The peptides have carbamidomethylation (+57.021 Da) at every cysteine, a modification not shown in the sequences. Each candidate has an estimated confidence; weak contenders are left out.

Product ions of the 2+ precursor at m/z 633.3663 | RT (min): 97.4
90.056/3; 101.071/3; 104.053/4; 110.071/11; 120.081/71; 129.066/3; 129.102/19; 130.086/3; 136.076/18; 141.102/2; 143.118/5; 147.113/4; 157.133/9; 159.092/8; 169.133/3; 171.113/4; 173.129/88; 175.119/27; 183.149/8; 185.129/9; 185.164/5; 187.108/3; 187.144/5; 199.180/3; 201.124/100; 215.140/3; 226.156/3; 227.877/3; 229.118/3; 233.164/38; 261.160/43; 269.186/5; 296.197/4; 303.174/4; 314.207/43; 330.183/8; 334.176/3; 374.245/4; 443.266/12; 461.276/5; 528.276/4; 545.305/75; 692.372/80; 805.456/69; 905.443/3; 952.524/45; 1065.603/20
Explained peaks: 201.124 [b2]; 173.129 [a2]; 692.372 [y6]; 545.305 [y5]; 120.081 [imm. F]; 805.456 [y7]; 952.524 [y8]; 314.207 [b3]; 261.160 [int. LF]; 233.164 [int. LF-CO]; 175.119 [y1]; 1065.603 [y9]; 443.266 [b4-H2O]; 461.276 [b4]; 374.245 [int. ILF]; 528.276 [y5-NH3]; 296.197 [b3-H2O]; 187.108 [int. SV]
Match: SILFLFPSSVR (0.99)
Mods: none
Share of listed intensity explained: 82%
Bond coverage: 6 of 10
Protein's organism: Myxococcus xanthus
Observed mass: 1264.718 Da

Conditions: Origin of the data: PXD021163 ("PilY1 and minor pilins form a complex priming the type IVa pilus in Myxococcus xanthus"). Biological source: Myxococcus xanthus DK 1622. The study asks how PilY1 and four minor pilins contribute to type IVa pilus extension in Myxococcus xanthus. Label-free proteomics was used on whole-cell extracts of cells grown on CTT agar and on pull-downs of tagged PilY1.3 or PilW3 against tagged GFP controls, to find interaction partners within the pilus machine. Sample conditions: strain: DK1622 derivative. The sample was digested using trypsin. Instrument | Q Exactive.